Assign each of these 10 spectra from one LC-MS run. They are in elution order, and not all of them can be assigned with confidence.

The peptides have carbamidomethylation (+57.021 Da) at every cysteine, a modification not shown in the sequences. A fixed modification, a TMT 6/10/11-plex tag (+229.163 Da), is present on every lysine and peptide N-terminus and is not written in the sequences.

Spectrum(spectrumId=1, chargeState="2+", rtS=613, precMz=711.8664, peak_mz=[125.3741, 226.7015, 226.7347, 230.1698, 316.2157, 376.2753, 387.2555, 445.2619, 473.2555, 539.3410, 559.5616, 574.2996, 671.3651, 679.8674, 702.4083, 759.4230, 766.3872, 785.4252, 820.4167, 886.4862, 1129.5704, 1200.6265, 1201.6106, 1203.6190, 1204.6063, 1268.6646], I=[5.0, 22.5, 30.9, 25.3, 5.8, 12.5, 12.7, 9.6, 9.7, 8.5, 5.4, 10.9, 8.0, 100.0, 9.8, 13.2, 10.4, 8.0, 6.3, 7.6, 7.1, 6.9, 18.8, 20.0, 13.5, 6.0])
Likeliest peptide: NETM[Oxidation]YYK (95%)
Residues whose order the peaks leave open: N1-E2
Fragment matches:
tag ion: 230.1698
a1: 316.2157
y1: 376.2753
a2: 445.2619
b2: 473.2555
y2: 539.3410
b3: 574.2996
precursor-CH4SO²⁺: 679.8674
y3: 702.4083
y5-CH4SO: 886.4862

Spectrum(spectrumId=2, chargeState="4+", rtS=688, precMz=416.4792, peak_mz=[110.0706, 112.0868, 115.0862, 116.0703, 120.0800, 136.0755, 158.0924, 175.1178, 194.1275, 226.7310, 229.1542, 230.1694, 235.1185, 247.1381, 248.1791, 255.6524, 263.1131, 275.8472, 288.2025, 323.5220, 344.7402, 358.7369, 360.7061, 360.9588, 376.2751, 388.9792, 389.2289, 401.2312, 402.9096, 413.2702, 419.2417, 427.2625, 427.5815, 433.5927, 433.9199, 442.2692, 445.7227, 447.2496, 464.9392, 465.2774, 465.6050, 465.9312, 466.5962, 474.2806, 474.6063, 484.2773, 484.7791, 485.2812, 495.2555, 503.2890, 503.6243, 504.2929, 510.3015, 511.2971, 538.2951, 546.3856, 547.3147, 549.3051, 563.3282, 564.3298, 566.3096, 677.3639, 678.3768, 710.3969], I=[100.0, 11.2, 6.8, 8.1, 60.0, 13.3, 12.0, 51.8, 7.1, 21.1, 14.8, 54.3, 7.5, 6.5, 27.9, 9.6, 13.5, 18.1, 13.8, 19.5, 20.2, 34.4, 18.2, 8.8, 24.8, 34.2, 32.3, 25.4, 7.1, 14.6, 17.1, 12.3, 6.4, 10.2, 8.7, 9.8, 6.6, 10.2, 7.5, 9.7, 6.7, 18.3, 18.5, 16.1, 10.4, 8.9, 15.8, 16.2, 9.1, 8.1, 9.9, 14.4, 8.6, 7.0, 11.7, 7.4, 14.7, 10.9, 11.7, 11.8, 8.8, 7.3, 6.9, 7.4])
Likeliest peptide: EKHDEFMLR (90%)
Residues whose order the peaks leave open: E1-K2
Fragment matches:
imm H: 110.0706
imm R-NH3: 112.0868
imm F: 120.0800
y1-NH3: 158.0924
y1: 175.1178
tag ion: 230.1694
y2: 288.2025
b4³⁺: 323.5220
b2²⁺: 358.7369
y3-H2O: 401.2312
y3: 419.2417
b3²⁺: 427.2625
b4²⁺: 484.7791
b4²⁺ 13C: 485.2812
b5²⁺: 549.3051
y4: 566.3096

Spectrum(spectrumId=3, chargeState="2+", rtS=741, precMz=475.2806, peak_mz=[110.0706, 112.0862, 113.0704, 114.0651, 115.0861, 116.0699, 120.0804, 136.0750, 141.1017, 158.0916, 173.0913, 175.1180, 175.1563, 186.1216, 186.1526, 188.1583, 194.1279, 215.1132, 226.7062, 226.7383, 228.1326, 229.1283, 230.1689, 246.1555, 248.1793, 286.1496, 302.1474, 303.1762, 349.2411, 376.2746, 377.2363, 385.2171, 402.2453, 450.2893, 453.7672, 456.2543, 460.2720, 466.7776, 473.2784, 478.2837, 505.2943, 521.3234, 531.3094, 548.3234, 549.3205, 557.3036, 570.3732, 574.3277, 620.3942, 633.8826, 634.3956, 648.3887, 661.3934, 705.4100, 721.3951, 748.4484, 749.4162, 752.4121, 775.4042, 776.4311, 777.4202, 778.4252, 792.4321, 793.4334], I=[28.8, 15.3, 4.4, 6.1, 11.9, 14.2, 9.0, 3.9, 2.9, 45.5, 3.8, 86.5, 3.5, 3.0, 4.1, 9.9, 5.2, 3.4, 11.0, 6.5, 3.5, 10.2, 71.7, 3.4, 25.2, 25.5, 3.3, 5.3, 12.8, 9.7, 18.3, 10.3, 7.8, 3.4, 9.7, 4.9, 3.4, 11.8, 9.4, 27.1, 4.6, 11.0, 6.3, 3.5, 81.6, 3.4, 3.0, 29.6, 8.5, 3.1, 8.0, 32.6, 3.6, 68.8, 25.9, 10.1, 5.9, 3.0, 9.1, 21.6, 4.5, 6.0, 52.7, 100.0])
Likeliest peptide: FGGRGAR (80%)
Fragment matches:
imm R-NH3: 112.0862
imm F: 120.0804
y1-NH3: 158.0916
y1: 175.1180
y2-NH3: 229.1283
tag ion: 230.1689
y2: 246.1555
y3-NH3: 286.1496
y3: 303.1762
a1: 349.2411
b1: 377.2363
precursor-NH3²⁺: 466.7776
b3-H2O: 473.2784
Another precursor seems to contribute: FTAVGAR (2+), giving y4 402.2453, b2 478.2837, b3 549.3205, y6 574.3277, b4 648.3887, b5 705.4100

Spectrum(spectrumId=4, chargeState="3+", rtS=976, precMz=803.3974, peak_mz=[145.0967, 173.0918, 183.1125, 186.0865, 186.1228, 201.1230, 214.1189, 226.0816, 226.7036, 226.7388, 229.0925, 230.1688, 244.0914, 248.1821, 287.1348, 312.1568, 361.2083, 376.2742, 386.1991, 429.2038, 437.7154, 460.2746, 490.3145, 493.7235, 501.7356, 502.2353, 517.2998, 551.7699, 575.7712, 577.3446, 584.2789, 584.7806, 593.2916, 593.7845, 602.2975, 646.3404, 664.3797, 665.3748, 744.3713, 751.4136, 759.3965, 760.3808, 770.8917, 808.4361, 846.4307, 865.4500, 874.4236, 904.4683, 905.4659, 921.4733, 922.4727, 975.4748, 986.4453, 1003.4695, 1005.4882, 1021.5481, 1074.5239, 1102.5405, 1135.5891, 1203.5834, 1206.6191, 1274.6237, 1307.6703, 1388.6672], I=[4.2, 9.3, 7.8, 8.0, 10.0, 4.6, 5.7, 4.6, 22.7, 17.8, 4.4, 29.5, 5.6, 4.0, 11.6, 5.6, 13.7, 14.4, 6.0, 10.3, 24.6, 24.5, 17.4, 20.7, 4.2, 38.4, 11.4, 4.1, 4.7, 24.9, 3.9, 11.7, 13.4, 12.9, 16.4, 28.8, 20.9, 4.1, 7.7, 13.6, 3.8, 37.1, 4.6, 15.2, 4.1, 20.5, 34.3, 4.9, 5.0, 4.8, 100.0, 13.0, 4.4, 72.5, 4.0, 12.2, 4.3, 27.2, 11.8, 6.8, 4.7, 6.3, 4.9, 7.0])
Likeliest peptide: not identified
Seems to contain ions of: MVGENNEVTANVGGGSSSNK (3+), giving y1 376.2742, b2 460.2746, y2 490.3145, b3 517.2998, y3 577.3446, b4 646.3404, y4 664.3797, y5 751.4136, b5 760.3808, y6 808.4361, y7 865.4500, b6 874.4236, y8 922.4727, b7 1003.4695, y9 1021.5481, b8 1102.5405, y10 1135.5891, b9 1203.5834, y11 1206.6191, b10 1274.6237, y12 1307.6703, b11 1388.6672

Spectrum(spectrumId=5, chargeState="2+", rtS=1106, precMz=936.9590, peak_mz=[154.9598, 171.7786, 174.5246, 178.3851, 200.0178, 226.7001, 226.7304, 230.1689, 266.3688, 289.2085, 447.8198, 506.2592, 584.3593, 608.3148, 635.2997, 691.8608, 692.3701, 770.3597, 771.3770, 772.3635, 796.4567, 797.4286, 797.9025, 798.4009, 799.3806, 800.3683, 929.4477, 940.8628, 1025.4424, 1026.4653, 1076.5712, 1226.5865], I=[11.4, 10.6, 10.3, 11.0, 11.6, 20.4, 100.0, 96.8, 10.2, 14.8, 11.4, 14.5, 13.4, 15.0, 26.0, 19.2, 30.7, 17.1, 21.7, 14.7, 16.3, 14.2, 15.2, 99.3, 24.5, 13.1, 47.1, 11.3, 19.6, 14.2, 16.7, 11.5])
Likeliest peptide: unknown

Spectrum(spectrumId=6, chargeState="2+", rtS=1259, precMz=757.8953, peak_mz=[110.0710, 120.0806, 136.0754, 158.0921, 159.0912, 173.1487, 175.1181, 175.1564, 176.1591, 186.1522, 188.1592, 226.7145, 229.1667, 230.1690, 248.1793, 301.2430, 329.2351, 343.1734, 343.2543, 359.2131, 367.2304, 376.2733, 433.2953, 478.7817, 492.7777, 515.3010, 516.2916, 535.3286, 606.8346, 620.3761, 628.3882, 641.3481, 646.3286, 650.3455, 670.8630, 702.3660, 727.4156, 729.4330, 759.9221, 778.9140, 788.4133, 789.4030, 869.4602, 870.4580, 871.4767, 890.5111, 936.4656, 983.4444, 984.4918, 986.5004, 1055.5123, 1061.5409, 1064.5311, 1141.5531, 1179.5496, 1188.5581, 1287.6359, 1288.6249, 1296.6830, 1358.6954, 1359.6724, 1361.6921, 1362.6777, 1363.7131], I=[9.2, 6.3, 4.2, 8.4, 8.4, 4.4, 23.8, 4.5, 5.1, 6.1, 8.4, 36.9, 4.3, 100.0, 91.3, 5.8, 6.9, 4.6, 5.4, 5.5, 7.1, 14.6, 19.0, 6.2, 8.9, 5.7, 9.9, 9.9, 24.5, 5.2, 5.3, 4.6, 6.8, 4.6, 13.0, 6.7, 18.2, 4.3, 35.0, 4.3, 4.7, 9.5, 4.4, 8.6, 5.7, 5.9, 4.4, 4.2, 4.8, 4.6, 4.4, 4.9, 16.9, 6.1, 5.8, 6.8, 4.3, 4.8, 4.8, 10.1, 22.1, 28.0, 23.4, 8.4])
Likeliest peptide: VSDDSYWGK (90%)
Residues whose order the peaks leave open: S2-D3, S5-W7
Fragment matches:
imm Y: 136.0754
imm W: 159.0912
tag ion: 230.1690
a1: 301.2430
b1: 329.2351
y1: 376.2733
y2: 433.2953
b4: 646.3286
y5: 869.4602
y6: 984.4918

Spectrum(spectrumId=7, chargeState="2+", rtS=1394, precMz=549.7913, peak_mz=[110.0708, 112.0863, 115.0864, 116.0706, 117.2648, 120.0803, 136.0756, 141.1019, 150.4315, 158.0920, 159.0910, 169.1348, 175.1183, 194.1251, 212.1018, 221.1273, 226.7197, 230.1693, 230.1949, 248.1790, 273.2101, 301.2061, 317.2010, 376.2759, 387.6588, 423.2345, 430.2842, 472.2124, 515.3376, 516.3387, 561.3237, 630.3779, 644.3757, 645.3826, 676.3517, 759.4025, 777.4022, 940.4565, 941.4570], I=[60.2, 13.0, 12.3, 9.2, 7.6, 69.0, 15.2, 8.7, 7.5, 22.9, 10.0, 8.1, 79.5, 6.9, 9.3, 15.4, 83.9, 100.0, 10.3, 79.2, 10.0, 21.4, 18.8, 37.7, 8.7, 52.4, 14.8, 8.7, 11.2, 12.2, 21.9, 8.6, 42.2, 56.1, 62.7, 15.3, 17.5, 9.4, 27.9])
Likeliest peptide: SIMDTFR (95%)
Residues whose order the peaks leave open: none
Fragment matches:
imm R-NH3: 112.0863
imm F: 120.0803
y1-NH3: 158.0920
y1: 175.1183
tag ion: 230.1693
b1: 317.2010
y3: 423.2345
b2: 430.2842
b3: 561.3237
b4: 676.3517
b5: 777.4022

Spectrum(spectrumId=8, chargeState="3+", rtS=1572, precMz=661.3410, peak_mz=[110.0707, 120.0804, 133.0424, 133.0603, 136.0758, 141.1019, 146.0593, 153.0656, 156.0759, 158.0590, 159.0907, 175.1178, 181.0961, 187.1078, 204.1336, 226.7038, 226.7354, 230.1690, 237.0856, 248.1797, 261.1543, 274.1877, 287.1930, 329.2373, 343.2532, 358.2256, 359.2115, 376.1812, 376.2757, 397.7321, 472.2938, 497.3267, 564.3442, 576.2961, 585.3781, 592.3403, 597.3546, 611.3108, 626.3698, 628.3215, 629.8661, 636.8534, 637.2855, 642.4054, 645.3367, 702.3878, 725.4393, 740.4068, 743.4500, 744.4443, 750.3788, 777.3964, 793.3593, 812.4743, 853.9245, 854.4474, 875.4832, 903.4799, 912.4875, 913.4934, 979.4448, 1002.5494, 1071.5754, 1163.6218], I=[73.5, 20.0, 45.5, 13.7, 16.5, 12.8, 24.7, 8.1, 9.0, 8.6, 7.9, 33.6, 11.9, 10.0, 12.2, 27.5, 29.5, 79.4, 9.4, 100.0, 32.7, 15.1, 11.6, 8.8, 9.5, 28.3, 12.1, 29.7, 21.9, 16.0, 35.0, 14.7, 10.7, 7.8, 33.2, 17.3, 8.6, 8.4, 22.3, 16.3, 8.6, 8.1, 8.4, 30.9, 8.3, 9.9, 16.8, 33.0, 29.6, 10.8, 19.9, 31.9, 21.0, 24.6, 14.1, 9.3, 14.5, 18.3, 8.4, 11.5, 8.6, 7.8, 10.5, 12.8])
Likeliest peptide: no peptide assigned

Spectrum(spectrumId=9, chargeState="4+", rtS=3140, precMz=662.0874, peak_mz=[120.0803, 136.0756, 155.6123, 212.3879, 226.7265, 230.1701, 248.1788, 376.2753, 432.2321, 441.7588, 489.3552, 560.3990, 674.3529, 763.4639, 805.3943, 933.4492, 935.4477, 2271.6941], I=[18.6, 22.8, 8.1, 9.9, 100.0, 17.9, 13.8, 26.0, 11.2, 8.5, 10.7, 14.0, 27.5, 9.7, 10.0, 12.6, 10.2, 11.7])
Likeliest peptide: SDLEMQYETLQEELM[Oxidation]ALK (90%)
Residues whose order the peaks leave open: S1-D2, L3-E4, Y7-M15
Fragment matches:
imm Y: 136.0756
tag ion: 230.1701
y1: 376.2753
b2: 432.2321
y2: 489.3552
y3: 560.3990
b4: 674.3529
b5: 805.3943
b6: 933.4492

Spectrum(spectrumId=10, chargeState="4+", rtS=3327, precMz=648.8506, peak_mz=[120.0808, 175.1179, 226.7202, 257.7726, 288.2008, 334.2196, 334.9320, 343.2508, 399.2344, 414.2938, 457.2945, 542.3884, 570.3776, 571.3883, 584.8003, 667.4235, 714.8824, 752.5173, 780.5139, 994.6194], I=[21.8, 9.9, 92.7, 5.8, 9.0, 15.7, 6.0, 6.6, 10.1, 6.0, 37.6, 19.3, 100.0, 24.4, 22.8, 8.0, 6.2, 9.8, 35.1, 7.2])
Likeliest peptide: unassigned

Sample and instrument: Material from Arabidopsis thaliana was analysed. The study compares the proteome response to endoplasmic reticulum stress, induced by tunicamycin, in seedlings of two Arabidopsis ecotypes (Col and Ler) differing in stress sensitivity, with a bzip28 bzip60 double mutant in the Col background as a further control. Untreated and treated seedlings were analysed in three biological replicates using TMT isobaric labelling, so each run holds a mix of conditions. The sample was digested using trypsin. Acquisition: HCD on Q Exactive.